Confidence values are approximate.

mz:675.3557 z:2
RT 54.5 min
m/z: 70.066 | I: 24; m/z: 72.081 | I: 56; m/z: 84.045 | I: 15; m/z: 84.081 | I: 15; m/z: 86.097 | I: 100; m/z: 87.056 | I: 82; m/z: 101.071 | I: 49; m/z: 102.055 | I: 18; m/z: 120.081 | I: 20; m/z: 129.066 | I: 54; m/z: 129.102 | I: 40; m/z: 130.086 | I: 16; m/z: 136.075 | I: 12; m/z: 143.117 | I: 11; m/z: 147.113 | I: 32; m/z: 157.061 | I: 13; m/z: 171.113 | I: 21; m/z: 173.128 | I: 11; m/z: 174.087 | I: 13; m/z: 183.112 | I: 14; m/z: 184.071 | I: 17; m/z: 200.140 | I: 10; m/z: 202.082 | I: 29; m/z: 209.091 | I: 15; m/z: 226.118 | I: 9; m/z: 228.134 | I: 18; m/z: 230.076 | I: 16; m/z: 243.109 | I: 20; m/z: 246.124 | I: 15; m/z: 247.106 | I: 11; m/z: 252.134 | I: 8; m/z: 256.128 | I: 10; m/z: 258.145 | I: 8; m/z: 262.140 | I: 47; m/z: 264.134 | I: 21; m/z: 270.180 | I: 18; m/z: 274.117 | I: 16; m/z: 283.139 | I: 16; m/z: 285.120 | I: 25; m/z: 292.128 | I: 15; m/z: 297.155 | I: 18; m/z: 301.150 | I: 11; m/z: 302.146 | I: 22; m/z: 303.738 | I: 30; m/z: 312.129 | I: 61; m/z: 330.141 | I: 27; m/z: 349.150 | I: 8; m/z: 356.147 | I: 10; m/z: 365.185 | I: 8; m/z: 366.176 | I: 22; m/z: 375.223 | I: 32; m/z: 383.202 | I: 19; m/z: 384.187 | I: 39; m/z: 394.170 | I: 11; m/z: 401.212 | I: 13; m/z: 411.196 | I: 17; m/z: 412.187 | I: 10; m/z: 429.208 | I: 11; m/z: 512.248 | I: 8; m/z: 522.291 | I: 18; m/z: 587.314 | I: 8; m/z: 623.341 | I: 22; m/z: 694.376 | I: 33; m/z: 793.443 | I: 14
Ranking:
* GANSVQVATFLDK (99%)
Calculated mass: 1348.6987 Da | Error: -1.4 ppm | Explained intensity: 68% | Bond coverage: 11 of 12 | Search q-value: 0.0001 | From protein: Hypoxanthine phosphoribosyltransferase (FTRO_0040450, A0A3F3GZE0) | Position in protein: 118-130 | Taxon: Fructobacillus tropaeoli | Measured neutral mass: 1348.697 Da | Order not fixed by the main ion series: G1-A2
Fragment annotation: 86.10 is imm(L/I), 87.06 is imm(N), 312.13 is b4-H2O, 72.08 is imm(V), 129.07 is b2, 101.07 is a2, 262.14 is y2, 129.10 is y1-H2O, 694.38 is y6, 375.22 is y3, 147.11 is y1, 202.08 is internal-NS, 330.14 is b4, 302.15 is a4, 623.34 is y5, 171.11 is internal-VA, 243.11 is b3, 120.08 is imm(F), 522.29 is y4, 228.13 is internal-VQ, 411.20 is b5-H2O, 184.07 is internal-NS-H2O, 283.14 is internal-NSV-H2O, 130.09 is y1-NH3, 84.08 is imm(K-NH3), 84.05 is imm(Q-NH3), 793.44 is y7, 174.09 is internal-NS-CO, 401.21 is a5, 301.15 is internal-NSV, 429.21 is b5, 143.12 is internal-VA-CO, 200.14 is internal-VQ-CO, 412.19 is b5-NH3

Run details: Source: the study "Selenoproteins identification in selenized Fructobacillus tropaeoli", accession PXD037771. The biological material was derived from Fructobacillus tropaeoli. The study examines how the lactic acid bacterium Fructobacillus tropaeoli CRL 2034 makes selenoproteins. Cells were grown with 0 or 5 ppm selenium, and their cell-free extracts were separated by size-exclusion chromatography with selenium detection by ICP-MS. The main selenium peak was then digested and analysed by shotgun proteomics. Peptides were generated by digestion with trypsin. Instrument: Q Exactive HF (fragmentation by HCD).